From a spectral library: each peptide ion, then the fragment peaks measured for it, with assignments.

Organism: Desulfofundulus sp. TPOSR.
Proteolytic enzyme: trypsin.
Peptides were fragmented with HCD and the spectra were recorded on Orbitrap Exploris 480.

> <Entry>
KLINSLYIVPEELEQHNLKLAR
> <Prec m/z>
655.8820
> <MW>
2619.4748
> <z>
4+
101.07 | 23 [imm(Q)]
102.06 | 27 [imm(E)]
105.07 | 28
110.07 | 86 [imm(H)]
120.08 | 294
129.10 | 216
130.09 | 37
136.08 | 181 [imm(Y)]
147.11 | 91
157.10 | 25
157.13 | 49 [int(LA-CO)]
175.12 | 44 [y(1)]
183.15 | 121
185.13 | 50 [int(LA)]
185.17 | 24
199.11 | 39 [int(PE-CO)]
211.14 | 93
216.10 | 53
227.10 | 71 [int(PE)]
233.17 | 185
261.16 | 50
324.23 | 32
337.23 | 23
356.15 | 76 [int(PEE)]
357.25 | 98
359.24 | 32 [y(3)]
416.75 | 24 [b(7)++]
469.23 | 27 [int(PEEL)]
487.34 | 37 [y(4)]
490.30 | 23 [y(8)++]
520.61 | 37
526.29 | 383 [y(13)+++]
545.81 | 22 [y(9)-H2O++]
554.81 | 31 [y(9)++]
556.35 | 32 [b(5)]
559.31 | 25 [y(14)+++]
598.27 | 36 [int(PEELE)]
600.42 | 29 [y(5)]
603.00 | 64
603.33 | 303
611.36 | 72 [y(10)++]
633.68 | 45
636.31 | 27
636.81 | 28
666.87 | 29 [y(11)-H2O++]
667.38 | 38 [y(11)-NH3++]
669.43 | 129 [b(6)]
675.88 | 141 [y(11)++]
686.35 | 31
704.40 | 25
714.47 | 64 [y(6)]
715.06 | 130
715.38 | 103
715.73 | 48
731.39 | 51 [y(12)-H2O++]
740.40 | 102 [y(12)++]
741.42 | 31
742.38 | 38
751.74 | 23
771.41 | 30
779.92 | 33 [y(13)-H2O++]
780.42 | 87 [y(13)-NH3++]
780.91 | 41
786.75 | 66
788.93 | 999 [y(13)++]
798.92 | 75
799.43 | 173
815.48 | 35
831.46 | 40
831.96 | 60
832.49 | 342 [b(7)]
838.46 | 100 [y(14)++]
839.45 | 24
844.44 | 22
851.52 | 84 [y(7)]
855.47 | 35
855.97 | 80
881.50 | 49
893.97 | 40
895.00 | 24 [y(15)++]
904.50 | 94
928.55 | 24 [b(8)-NH3]
929.43 | 57
945.58 | 303 [b(8)]
949.51 | 28
950.02 | 45
972.48 | 23
979.58 | 58 [y(8)]
985.98 | 34
987.54 | 26
1001.51 | 30
1044.66 | 71 [b(9)]
1045.65 | 27
1072.09 | 98
1086.59 | 28
1090.55 | 23
1108.63 | 54 [y(9)]
1134.54 | 44
1221.72 | 25 [y(10)]
1272.62 | 34
$$$$
Reliability: 0.99

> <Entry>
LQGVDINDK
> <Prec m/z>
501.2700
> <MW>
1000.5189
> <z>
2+
100.65 | 13
101.07 | 25 [imm(Q)]
110.07 | 17
115.09 | 16
129.07 | 18
129.10 | 215 [y(1)-H2O]
130.09 | 72 [y(1)-NH3]
131.08 | 150
131.12 | 403
136.08 | 83
147.11 | 149 [y(1)]
159.08 | 72
169.13 | 13
171.11 | 37
172.27 | 15
175.12 | 38
186.09 | 20 [int(QG)]
193.10 | 31
197.13 | 35
201.12 | 33 [int(DI-CO)]
201.19 | 15
208.10 | 64
214.16 | 28 [a(2)]
216.10 | 38
225.12 | 151 [b(2)-NH3]
228.14 | 18 [int(IN)]
229.12 | 24 [int(DI)]
240.14 | 28
242.12 | 15
242.15 | 269 [b(2)]
242.18 | 25
244.13 | 17 [y(2)-H2O]
262.14 | 77 [y(2)]
264.13 | 14
268.13 | 19
272.12 | 97 [int(GVD)]
275.21 | 20
285.16 | 16 [int(QGV)]
299.17 | 57 [b(3)]
310.18 | 23
312.16 | 42
327.20 | 27
343.17 | 23
352.18 | 17
353.22 | 12
355.20 | 14
357.22 | 35
358.17 | 22 [y(3)-H2O]
359.16 | 64 [y(3)-NH3]
359.21 | 12
376.18 | 255 [y(3)]
383.16 | 63
385.21 | 41 [int(GVDI)]
386.17 | 17
386.24 | 19
416.27 | 27
425.21 | 22
427.21 | 20
435.72 | 257 [y(8)-H2O++]
444.78 | 56
450.22 | 15
458.19 | 27 [int(DIND)]
468.24 | 24
473.27 | 24
475.23 | 20
475.32 | 30
478.73 | 22
483.74 | 28
489.27 | 198 [y(4)]
492.75 | 16
496.24 | 15 [b(5)-NH3]
587.27 | 28 [y(5)-NH3]
588.41 | 38
604.29 | 246 [y(5)]
614.28 | 35
616.02 | 18
621.33 | 43
622.33 | 100
628.35 | 23
635.02 | 15
687.48 | 22
703.36 | 67 [y(6)]
704.38 | 21
741.44 | 17
743.37 | 40
760.39 | 999 [y(7)]
774.51 | 16
813.93 | 14
831.54 | 67
842.42 | 61
871.42 | 297 [y(8)-NH3]
888.58 | 199
996.40 | 14
$$$$
Reliability: 0.99

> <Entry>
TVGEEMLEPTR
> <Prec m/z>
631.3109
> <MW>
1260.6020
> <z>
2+
101.07 | 32
102.06 | 13 [imm(E)]
117.95 | 37
118.06 | 14
128.11 | 19
129.10 | 51 [int(VG-CO)]
157.10 | 12 [int(VG)]
157.13 | 18
158.09 | 23 [y(1)-NH3]
159.08 | 13 [int(GE-CO)]
173.13 | 792 [a(2)]
175.12 | 34 [y(1)]
186.09 | 26
187.07 | 52 [int(GE)]
201.12 | 225 [b(2)]
240.14 | 14 [b(3)-H2O]
258.15 | 53 [b(3)]
286.14 | 11 [int(VGE)]
299.17 | 17 [y(5)-H2O++]
316.11 | 40 [int(GEE)]
356.20 | 26
359.20 | 14 [a(4)]
369.18 | 12 [b(4)-H2O]
373.22 | 190 [y(3)]
387.19 | 23 [b(4)]
447.16 | 11 [int(GEEM)]
453.72 | 16
484.25 | 13 [y(4)-H2O]
498.22 | 17 [b(5)-H2O]
502.26 | 130 [y(4)]
516.24 | 13 [b(5)]
522.25 | 10 [y(9)-H2O++]
600.29 | 22
610.32 | 11
615.35 | 150 [y(5)]
622.31 | 13
629.26 | 14 [b(6)-H2O]
694.36 | 14
746.39 | 187 [y(6)]
809.40 | 13
850.45 | 22
857.42 | 13 [y(7)-H2O]
875.43 | 240 [y(7)]
906.44 | 33
963.46 | 83
1004.48 | 66 [y(8)]
1034.56 | 20
1043.49 | 29 [y(9)-H2O]
1061.50 | 999 [y(9)]
1076.54 | 26
1160.56 | 13 [y(10)]
$$$$
Reliability: 0.99

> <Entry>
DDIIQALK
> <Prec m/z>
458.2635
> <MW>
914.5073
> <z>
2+
120.08 | 135
126.72 | 29
129.10 | 157 [y(1)-H2O]
130.09 | 135 [y(1)-NH3]
135.13 | 30
147.11 | 210 [y(1)]
157.13 | 46 [int(AL-CO)]
159.08 | 42
167.05 | 33
175.08 | 28
175.12 | 90
183.12 | 27
185.06 | 323
185.13 | 38 [int(AL)]
197.09 | 52
199.18 | 57 [int(II-CO)]
201.12 | 210 [int(DI-CO)]
203.07 | 233 [a(2)]
227.18 | 39 [int(II)]
229.12 | 84 [int(DI)]
231.06 | 304 [b(2)]
242.15 | 95 [int(IQ)]
242.18 | 27
260.20 | 148 [y(2)]
298.14 | 56
313.19 | 290 [int(IQA)]
331.23 | 269 [y(3)]
344.15 | 128 [b(3)]
350.20 | 50
355.23 | 56 [int(IIQ)]
359.21 | 102
411.23 | 51
426.27 | 90 [int(IIQA)]
441.28 | 98 [y(4)-H2O]
442.27 | 238 [y(4)-NH3]
474.27 | 67
514.83 | 31
517.32 | 47
572.38 | 999 [y(5)]
588.35 | 83
596.85 | 34
685.46 | 399 [y(6)]
687.42 | 58
688.41 | 105
692.41 | 62
718.40 | 67
800.50 | 54
803.43 | 55
$$$$
Reliability: 0.98